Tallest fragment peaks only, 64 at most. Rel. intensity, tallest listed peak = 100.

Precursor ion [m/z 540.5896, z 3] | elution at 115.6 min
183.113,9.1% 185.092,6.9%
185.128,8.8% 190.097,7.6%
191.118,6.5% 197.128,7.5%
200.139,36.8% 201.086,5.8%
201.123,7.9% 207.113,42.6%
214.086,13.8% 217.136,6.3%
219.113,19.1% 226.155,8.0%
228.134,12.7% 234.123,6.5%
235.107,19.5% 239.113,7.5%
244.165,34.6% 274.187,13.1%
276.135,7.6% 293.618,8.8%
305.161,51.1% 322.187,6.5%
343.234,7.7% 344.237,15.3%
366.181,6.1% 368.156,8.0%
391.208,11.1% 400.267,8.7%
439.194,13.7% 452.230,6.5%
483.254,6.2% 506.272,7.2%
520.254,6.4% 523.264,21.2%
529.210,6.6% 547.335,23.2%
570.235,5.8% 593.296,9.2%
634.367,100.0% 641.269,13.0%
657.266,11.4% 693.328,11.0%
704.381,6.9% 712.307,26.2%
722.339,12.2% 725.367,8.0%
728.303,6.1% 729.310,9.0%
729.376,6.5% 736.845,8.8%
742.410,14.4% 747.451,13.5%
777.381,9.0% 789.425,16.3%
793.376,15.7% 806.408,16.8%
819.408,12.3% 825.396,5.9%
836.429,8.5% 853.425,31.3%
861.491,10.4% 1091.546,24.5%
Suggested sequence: FSFM(+15.99)DDNISFRPK
Certainty: 99%
Runners-up: none close
Chemical formula: C73H106N18O22S
Theoretical neutral mass: 1618.7450 Da
Share of listed intensity explained: 35%
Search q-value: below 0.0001
Protein's organism: Chlorobaculum tepidum
Measured neutral mass: 1618.747 Da
Explained peaks: y2 244.165 | y3 400.267 | y4 547.335 | y5 634.367 | y6 747.451 | y7 861.491 | y9 1091.546 | y11++ 693.328 | y12++ 736.845 | b2 235.107 | b4 529.210 | y2-H2O 226.155 | a2 207.113 | internal SFR 391.208

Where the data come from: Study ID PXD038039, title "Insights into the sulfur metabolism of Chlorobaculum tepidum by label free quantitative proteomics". Sample: Chlorobaculum tepidum TLS. Sample details: material: whole cell lysate; time: 20 hours post incubation. Proteins were cut into peptides with trypsin. Fragmentation was carried out by HCD.